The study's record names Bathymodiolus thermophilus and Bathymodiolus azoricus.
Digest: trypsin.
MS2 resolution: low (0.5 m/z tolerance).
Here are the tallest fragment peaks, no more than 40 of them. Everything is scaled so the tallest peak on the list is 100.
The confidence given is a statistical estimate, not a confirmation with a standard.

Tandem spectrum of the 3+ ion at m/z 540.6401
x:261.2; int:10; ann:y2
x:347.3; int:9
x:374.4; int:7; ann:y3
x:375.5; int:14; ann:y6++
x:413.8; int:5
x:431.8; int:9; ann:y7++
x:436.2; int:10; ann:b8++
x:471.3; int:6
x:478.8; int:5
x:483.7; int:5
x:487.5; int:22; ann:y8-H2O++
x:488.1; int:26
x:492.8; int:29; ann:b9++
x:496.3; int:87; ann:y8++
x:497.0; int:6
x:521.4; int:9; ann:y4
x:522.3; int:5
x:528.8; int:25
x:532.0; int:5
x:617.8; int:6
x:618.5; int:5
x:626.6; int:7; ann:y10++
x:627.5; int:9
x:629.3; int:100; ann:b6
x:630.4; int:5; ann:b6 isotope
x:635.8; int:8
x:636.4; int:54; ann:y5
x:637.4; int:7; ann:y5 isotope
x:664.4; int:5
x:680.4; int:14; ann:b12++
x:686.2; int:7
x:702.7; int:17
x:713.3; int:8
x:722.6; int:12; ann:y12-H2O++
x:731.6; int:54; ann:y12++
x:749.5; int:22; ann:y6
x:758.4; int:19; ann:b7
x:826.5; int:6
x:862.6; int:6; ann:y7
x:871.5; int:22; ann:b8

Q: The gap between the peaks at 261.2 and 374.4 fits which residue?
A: Subtraction gives 113.2, which matches the residue mass of leucine or isoleucine (L/I) (113.1).

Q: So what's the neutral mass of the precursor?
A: That works out to 1618.898 Da: (m/z − 1.00728) × 3.

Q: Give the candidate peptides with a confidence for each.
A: ASPIFIELIDFINK 99%

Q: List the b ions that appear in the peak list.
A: b6, b7, b8, b9 and b12.

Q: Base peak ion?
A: m/z: 629.3 | Ion: b6 | Description: the first 6 residues (ASPIFI), charge 1+

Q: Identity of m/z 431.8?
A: The peak at m/z 431.8 is y7++: the last 7 residues (LIDFINK), charge 2+.

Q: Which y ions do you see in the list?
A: y2, y3, y4, y5, y6, y7, y8, y10 and y12.